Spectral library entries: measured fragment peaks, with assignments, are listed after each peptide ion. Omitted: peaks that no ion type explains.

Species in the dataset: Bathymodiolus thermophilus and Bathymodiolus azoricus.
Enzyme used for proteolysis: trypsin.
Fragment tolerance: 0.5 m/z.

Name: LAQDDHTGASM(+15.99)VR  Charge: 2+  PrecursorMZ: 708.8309
508.3	9	y4
525.4	6	b5-H2O
543.2	10	b5
579.3	8	y5
617.0	33	y11++
636.3	24	y6
637.2	9	y6 M+1
652.4	19	y12++ or a6
680.3	9	b6
681.5	4	b6 M+1
700.1	100	parent-H2O++
737.5	20	y7
763.5	7	b7-H2O
781.4	24	b7
782.6	6	b7 M+1
874.4	28	y8
875.3	4	y8 M+1
891.6	8	b9-H2O
989.4	15	y9
1104.5	8	y10
1242.6	5	b12
Probability correct: 0.99

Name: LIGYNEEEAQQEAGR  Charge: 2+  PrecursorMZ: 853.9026
419.3	12	a4
432.3	39	y4
433.3	8	y4 M+1
542.2	11	y5-H2O
543.2	12	y5-NH3 or b5-H2O
560.3	75	y5
630.8	8	y11++
670.4	7	y6-H2O
671.3	12	y6-NH3
673.3	14	b6-NH3
688.3	64	y6
689.4	15	y6 M+1
712.5	13	y12++
741.0	75	y13++
759.4	100	y7
760.4	20	y7 M+1
797.5	29	y14++
819.5	10	b7
844.8	18	parent-H2O++
888.4	74	y8
889.4	27	y8 M+1
931.4	13	b8-NH3
948.4	19	b8
949.5	7	b8 M+1
1000.5	9	y9-NH3
1017.4	65	y9
1018.4	32	y9 M+1
1019.5	20	b9
1130.5	11	b10-NH3
1146.5	45	y10
1147.6	56	b10
1148.5	8	b10 M+1
1260.5	74	y11
1261.5	37	y11 M+1
1275.6	16	b11
1276.6	8	b11 M+1
1404.6	18	b12
1405.7	8	b12 M+1
1475.6	13	b13
1476.6	12	b13 M+1
1480.6	46	y13
1481.7	25	y13 M+1
Probability correct: 0.99

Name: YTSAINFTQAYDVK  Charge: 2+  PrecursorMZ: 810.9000
246.3	9	y2
334.3	7	b3-H2O
361.3	10	y3
405.2	12	b4-H2O
508.3	9	a5
518.3	14	b5-H2O
524.2	19	y4
536.2	8	b5
595.3	18	y5
633.4	10	b6-NH3
723.4	19	y6
724.5	6	y6 M+1
802.0	35	parent-H2O++
824.4	34	y7
825.5	13	y7 M+1
971.5	32	y8
972.5	12	y8 M+1
1085.5	100	y9
1086.5	42	y9 M+1
1198.6	30	y10
1199.6	11	y10 M+1
1243.6	6	b11-NH3
1260.6	19	b11
1261.5	10	b11 M+1
1356.7	8	y12
1357.6	9	b12-H2O
Probability correct: 0.99

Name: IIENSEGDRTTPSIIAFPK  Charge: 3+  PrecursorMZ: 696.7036
199.2	2	a2
437.0	12	y8++
599.6	8	b11-H2O++
608.9	8	b11++
670.5	3	y6-H2O
688.5	9	y6
775.5	5	y7
810.1	5	y15++
849.6	2	b16++
867.1	15	y16++
872.5	16	y8
873.5	7	y8 M+1
923.1	13	b17++
931.7	100	y17++
988.1	8	y18++
1216.5	6	b11
1217.6	2	b11 M+1
Probability correct: 0.99

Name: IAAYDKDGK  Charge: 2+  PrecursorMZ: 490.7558
157.2	8	a2
185.1	25	b2
204.1	53	y2
256.2	7	b3
398.9	78	y7++
401.3	14	b4-H2O
434.3	45	y8++
447.3	24	y4
481.9	86	parent-H2O++
534.4	9	b5
562.3	21	y5
725.5	29	y6
726.4	10	y6 M+1
777.5	100	b7
778.5	42	b7 M+1
796.4	80	y7
797.5	22	y7 M+1
Probability correct: 0.99